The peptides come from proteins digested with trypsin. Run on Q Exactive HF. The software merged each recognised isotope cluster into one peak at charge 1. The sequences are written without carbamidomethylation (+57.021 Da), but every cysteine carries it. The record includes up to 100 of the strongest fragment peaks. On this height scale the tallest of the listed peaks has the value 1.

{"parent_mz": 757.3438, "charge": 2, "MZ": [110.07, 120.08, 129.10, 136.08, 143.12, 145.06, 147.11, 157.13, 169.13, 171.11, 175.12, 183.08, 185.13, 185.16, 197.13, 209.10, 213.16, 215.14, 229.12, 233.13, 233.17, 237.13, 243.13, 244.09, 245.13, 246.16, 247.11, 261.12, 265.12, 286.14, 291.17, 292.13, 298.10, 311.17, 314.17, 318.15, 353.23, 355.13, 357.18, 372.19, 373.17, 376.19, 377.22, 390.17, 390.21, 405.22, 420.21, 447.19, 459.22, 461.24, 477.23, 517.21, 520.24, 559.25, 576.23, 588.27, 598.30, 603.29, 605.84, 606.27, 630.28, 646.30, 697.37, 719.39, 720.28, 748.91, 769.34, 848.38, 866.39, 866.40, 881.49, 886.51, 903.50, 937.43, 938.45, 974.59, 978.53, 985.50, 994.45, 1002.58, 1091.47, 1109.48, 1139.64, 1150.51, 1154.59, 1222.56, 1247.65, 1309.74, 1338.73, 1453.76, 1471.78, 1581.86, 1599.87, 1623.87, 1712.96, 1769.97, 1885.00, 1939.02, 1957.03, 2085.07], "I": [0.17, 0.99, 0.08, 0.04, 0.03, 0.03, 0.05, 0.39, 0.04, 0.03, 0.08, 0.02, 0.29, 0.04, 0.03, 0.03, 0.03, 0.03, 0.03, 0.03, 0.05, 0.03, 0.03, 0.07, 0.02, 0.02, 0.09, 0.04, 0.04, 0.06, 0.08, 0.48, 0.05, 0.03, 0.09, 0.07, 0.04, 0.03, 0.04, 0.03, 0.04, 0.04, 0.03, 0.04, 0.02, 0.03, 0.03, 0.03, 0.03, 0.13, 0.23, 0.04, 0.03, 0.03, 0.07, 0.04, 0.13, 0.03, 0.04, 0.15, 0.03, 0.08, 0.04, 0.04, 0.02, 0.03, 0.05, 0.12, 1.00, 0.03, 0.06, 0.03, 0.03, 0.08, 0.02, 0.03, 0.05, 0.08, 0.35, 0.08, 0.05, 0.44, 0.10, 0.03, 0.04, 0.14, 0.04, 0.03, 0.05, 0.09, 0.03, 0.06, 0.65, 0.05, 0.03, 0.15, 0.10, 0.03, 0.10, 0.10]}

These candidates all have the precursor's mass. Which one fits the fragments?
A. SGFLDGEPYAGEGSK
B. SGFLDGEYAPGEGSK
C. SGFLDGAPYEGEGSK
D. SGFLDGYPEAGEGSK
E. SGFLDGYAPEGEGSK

C fits best.

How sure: 0.99
Explained peaks:
mz,ion
120.08,imm(F)
129.10,y1-H2O+
136.08,imm(Y)
145.06,b2+
147.11,y1+
229.12,int LD
233.13,int PY-CO
244.09,int DGA
261.12,int PY
286.14,int LDG
291.17,y3+
292.13,b3+
357.18,int LDGA
376.19,int FLD
377.22,a4+
390.17,int PYE
405.22,b4+
420.21,y4+
447.19,int PYEG
459.22,y5-H2O+
477.23,y5+
520.24,b5+
559.25,b6-H2O+
576.23,int PYEGE
588.27,y6-H2O+
606.27,y6+
630.28,b7-H2O+
769.34,y7+
848.38,y8-H2O+
866.39,y8+
937.43,y9+
994.45,y10+
1091.47,y11-H2O+
1109.48,y11+
1222.56,y12+